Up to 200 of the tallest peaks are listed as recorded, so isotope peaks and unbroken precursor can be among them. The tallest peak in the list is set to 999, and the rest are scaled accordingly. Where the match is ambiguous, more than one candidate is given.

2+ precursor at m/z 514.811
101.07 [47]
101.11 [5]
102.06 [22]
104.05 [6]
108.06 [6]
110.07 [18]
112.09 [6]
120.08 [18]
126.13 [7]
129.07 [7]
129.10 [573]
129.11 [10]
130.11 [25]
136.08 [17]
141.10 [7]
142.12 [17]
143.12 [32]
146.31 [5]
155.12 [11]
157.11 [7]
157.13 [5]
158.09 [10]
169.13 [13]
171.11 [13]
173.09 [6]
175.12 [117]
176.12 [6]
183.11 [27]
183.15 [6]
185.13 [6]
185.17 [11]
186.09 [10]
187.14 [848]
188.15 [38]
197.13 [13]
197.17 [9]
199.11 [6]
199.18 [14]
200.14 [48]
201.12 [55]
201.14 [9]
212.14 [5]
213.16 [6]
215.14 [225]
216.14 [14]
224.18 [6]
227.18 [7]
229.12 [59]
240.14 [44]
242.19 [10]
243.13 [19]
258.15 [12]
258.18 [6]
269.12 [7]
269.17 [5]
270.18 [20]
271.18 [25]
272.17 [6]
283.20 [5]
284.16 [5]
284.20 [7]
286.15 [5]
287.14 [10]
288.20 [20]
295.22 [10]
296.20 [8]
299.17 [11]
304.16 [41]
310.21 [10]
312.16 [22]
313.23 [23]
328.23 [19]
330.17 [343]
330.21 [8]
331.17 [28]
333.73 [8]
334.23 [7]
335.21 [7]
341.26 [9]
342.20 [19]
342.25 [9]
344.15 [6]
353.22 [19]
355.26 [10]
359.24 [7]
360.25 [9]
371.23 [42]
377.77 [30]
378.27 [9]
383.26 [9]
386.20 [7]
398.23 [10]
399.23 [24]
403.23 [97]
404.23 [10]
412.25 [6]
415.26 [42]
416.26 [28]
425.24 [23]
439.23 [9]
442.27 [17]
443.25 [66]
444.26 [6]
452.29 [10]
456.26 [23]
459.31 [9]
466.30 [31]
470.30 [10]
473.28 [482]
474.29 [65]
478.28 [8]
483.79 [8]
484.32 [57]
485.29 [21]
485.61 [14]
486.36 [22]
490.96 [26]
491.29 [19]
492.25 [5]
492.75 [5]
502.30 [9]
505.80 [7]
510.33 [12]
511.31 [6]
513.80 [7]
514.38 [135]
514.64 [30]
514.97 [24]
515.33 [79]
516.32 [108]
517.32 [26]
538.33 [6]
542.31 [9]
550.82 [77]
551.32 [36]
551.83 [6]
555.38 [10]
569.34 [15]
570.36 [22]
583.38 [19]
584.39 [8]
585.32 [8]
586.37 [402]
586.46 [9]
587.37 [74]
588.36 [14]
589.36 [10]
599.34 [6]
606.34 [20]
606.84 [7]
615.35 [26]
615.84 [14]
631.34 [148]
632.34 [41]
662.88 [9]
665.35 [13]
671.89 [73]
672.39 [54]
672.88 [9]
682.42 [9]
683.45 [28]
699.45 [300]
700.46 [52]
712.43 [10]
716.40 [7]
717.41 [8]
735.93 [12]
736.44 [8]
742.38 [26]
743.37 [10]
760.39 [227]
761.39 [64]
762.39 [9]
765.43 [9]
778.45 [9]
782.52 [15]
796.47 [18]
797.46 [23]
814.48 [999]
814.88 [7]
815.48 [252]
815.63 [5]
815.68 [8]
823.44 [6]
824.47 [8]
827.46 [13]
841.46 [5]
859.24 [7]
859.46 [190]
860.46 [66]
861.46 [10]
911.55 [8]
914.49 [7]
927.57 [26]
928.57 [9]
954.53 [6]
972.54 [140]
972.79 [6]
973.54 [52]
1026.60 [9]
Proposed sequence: TLDLIGQLR [almost certain]
Calculated monoisotopic mass: 1027.6026 Da | Cleavages seen: 7 of 8 | From protein: Flavoprotein domain-containing protein (MMP0204, Q6M0R5) | Protein positions: 20-28 | Taxon: Methanococcus maripaludis
Matched peaks: y7 (814.48); a2 (187.14); y4 (473.28); y5 (586.37); b3 (330.17); y6 (699.45); y7 iso1 (815.48); b2 (215.14); y1 (175.12); y5 iso1 (587.37); b4 (443.25); y4 iso1 (474.29); internal LD (229.12); internal LD-CO (201.12); y6 iso1 (700.46); immonium Q (101.07); a4 (415.26); a2 iso1 (188.15); internal IG-CO (143.12); b3 iso1 (331.17); y8 (927.57); y2-NH3 (271.18); y7-NH3 (797.46); b4-H2O (425.24); y4-NH3 (456.26); b3-H2O (312.16); y2 (288.20); internal LDL (342.20); y7-H2O (796.47); y5-NH3 (569.34); b2 iso1 (216.14); internal LI-CO (199.18); b2-H2O (197.13); internal IG (171.11); internal IGQ (299.17); y1-NH3 (158.09); internal GQ (186.09); immonium R (129.11); y8 iso1 (928.57); internal LIG (284.20); internal LI (227.18); y1-H2O (157.11); y1 iso1 (176.12); immonium R-NH3 (112.09); b5-H2O (538.33); internal LIGQ (412.25); b4 iso1 (444.26)
Likely also present: AKLEKLVEDLVER/3 at m/z 514.64, with b2 (200.14); y2 (304.16); b3 (313.23); y3 (403.23); y4 (516.32); b5 (570.36); y5 (631.34); y6 (760.39); b7 (782.52); y7 (859.46); y8 (972.54)

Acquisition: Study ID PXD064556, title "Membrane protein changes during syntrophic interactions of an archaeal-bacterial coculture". Species listed for the study: Nitratidesulfovibrio vulgaris str. Hildenborough and Methanococcus maripaludis S2. Experimental condition: material: whole cells; medium: CCMA medium, anaerobic, 37 °C; time: stationary phase. Proteolysis was carried out with trypsin. Fragmentation by HCD; spectra measured on Orbitrap Exploris 480.